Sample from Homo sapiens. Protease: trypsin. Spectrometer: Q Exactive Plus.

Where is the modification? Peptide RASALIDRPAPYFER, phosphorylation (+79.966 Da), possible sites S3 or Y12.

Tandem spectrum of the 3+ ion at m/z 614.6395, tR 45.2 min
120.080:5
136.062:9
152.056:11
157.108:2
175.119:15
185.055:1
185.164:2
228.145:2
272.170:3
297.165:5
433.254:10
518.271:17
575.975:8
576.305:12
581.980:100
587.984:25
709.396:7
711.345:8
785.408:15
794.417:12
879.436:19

S3 fits y8++ at 518.271, y5 at 711.345 and y7 at 879.436; the alternative, Y12, fails to. The modification is located at S3, i.e. RAS(+79.97)ALIDRPAPYFER.

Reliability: firm
Peak identities:
175.119 y1 +R
711.345 y5
879.436 y7 +PA
518.271 y8++ +R
228.145 b2 +RA
157.108 y1-H2O
794.417 y14-H3PO4++
297.165 b3-H3PO4
709.396 b7-H3PO4
433.254 b8-H3PO4++
785.408 b14-H3PO4++
581.980 precursor-H3PO4+++
120.080 imm(F)